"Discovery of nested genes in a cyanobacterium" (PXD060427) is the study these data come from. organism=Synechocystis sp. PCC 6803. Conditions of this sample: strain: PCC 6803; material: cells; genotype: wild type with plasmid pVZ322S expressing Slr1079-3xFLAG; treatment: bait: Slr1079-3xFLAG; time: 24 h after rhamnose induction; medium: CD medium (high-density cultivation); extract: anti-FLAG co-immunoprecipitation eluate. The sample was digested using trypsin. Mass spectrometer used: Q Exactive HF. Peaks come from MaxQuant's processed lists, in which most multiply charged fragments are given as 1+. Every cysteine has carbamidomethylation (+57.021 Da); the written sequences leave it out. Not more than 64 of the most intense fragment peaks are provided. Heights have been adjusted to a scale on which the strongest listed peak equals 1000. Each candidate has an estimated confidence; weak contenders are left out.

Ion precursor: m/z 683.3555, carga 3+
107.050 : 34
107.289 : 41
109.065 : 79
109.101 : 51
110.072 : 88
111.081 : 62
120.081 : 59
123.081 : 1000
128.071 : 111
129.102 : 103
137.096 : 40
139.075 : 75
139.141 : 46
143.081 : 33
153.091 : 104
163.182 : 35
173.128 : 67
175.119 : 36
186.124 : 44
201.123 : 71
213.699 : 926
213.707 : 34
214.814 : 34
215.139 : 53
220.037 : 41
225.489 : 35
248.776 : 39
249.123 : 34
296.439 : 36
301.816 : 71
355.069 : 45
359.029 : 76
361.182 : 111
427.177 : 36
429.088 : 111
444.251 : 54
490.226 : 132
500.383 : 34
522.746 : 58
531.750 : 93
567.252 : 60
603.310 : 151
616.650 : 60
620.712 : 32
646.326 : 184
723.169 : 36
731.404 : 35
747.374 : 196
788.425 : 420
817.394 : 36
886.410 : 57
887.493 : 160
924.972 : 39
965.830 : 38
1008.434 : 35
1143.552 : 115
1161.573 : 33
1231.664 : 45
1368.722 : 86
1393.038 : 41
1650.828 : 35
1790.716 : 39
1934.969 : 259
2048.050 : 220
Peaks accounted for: y7 (788.425); y19 (1934.969); precursor (2048.050); y8 (887.493); y5 (603.310); y4 (490.226); b12-H2O (1143.552); y3 (361.182); b11^2 (531.750); immonium H (110.072); y13 (1368.722); b2 (201.123); a2 (173.128); y18^3 (616.650); b6 (567.252); b11-H2O^2 (522.746); b9-H2O (886.410); y8^2 (444.251); y12 (1231.664); b8 (817.394); y1 (175.119); y6 (731.404); b12 (1161.573)
Match: LSGGDHLHSGTVVGKLEGER 99%
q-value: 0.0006
From protein: Ribulose bisphosphate carboxylase large chain (cbbL, P54205)
Protein's organism: Synechocystis sp.
Measured neutral mass: 2047.045 Da